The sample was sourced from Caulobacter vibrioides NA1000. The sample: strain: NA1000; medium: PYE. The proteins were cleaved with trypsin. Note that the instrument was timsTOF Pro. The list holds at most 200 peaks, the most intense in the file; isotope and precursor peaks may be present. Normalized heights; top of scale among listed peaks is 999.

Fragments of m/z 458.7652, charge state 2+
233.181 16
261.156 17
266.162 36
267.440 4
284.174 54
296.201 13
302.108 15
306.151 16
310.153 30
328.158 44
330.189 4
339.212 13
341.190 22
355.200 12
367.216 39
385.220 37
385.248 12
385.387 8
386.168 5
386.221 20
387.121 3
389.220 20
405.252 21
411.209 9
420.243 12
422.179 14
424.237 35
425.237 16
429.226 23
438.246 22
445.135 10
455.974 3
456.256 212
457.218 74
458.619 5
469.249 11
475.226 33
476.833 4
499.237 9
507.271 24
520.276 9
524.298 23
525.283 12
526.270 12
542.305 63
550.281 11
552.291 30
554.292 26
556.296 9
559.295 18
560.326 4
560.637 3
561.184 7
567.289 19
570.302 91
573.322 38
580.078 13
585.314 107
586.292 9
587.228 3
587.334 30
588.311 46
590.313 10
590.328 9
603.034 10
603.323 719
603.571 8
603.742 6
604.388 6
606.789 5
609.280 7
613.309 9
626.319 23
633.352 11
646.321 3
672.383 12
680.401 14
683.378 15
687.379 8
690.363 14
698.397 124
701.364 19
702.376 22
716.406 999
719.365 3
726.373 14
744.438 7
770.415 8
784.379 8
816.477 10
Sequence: TVIFATHK
Conf.: near certain, 99%
Mods: none | Molecular formula: C43H69N11O11 | Theoretical neutral mass: 915.5178 Da | Intensity explained: 67% | Bond coverage: 6 of 7 | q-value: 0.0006 | Source protein: Type I protein secretion ATP-binding protein RsaD (rsaD, A0A0H3C5F7) | Location: 518-525 | Taxon: Caulobacter vibrioides | Precursor neutral mass: 915.516 Da
Labelled peaks:
284.174 y2
385.220 y3
456.256 y4
603.323 y5
716.406 y6
633.352 b6
770.415 b7
266.162 y2-H2O
438.246 y4-H2O
585.314 y5-H2O
586.292 y5-NH3
698.397 y6-H2O
296.201 b3-H2O
310.153 internal ATH
457.218 internal FATH